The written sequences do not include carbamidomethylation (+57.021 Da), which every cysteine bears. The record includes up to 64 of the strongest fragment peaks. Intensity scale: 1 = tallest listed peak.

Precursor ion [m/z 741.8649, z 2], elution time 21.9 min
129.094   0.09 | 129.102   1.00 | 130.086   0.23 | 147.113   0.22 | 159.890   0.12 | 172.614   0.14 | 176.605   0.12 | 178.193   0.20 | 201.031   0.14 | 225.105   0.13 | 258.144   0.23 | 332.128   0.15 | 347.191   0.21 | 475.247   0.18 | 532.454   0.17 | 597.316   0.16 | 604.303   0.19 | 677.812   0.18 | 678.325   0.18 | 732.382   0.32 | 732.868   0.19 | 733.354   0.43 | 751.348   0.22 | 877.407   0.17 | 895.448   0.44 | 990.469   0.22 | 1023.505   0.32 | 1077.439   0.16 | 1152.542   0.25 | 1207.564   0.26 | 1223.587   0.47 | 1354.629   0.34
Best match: KMAEQYKEQAEK, probability 0.99
Mods: none
Elemental formula: C63H103N17O22S
Theoretical neutral mass: 1481.7184 Da
Mass error: -2.1 ppm
Explained intensity: 77%
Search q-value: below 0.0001
From protein: Myosin-11 (MYH11, P35749)
Position in protein: 1863-1874
Organism: Homo sapiens
Observed mass: 1481.715 Da
Explained peaks:
129.094   0.09 <unassigned> | 129.102   1.00 <y1-H2O> | 130.086   0.23 <y1-NH3> | 147.113   0.22 <y1> | 159.890   0.12 <unassigned> | 172.614   0.14 <unassigned> | 176.605   0.12 <unassigned> | 178.193   0.20 <unassigned> | 201.031   0.14 <unassigned> | 225.105   0.13 <unassigned> | 258.144   0.23 <y2-H2O> | 332.128   0.15 <int MAE> | 347.191   0.21 <y3> | 475.247   0.18 <y4> | 532.454   0.17 <unassigned> | 597.316   0.16 <unassigned> | 604.303   0.19 <y5> | 677.812   0.18 <y11^2> | 678.325   0.18 <unassigned> | 732.382   0.32 <y6> | 732.868   0.19 <p-H2O^2> | 733.354   0.43 <p-NH3^2> | 751.348   0.22 <b6> | 877.407   0.17 <unassigned> | 895.448   0.44 <y7> | 990.469   0.22 <b8-H2O> | 1023.505   0.32 <y8> | 1077.439   0.16 <unassigned> | 1152.542   0.25 <y9> | 1207.564   0.26 <b10> | 1223.587   0.47 <y10> | 1354.629   0.34 <y11>

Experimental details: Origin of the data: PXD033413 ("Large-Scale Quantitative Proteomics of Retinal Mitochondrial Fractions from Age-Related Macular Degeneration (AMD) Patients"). Sample: Homo sapiens. Conditions of this sample: material: retinal pigment epithelium, organelle-enriched fraction; clinical group: early AMD (Minnesota Grading System stage 2). Digest: trypsin. Note that the instrument was Orbitrap Fusion Lumos.